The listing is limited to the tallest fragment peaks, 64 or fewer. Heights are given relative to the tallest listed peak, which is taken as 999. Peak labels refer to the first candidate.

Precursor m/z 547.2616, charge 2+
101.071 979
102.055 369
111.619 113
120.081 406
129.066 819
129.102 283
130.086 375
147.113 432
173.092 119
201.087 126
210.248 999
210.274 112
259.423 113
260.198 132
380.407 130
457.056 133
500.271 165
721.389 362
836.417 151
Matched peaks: y1+ +K = 147.113, y2+ +I = 260.198, y6+ = 721.389, y7+ +D = 836.417, b2+ +GA = 129.066, y1-H2O+ = 129.102, y1-NH3+ = 130.086, y4-NH3+ = 500.271, a2+ = 101.071, int. AE-CO = 173.092, int. AE = 201.087, immonium E = 102.055, immonium F = 120.081
Possible identities:
1. GAEDGFQEIK 0.99
Modifications: none
Molecular formula: C47H72N12O18
Precursor error: -0.1 ppm
Share of listed intensity explained: 75%
Backbone bonds with an ion: 5 of 9
Protein: Signal transduction histidine-protein kinase/phosphatase DegS (degS, P13799)
Organism: Bacillus subtilis
Observed mass: 1092.509 Da

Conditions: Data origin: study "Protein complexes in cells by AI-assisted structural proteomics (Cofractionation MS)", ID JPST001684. The sample material stems from Bacillus subtilis subsp. subtilis str. 168. Experimental condition: strain: 168. The protein sample was treated with trypsin for digestion. MS/MS acquired on Q Exactive.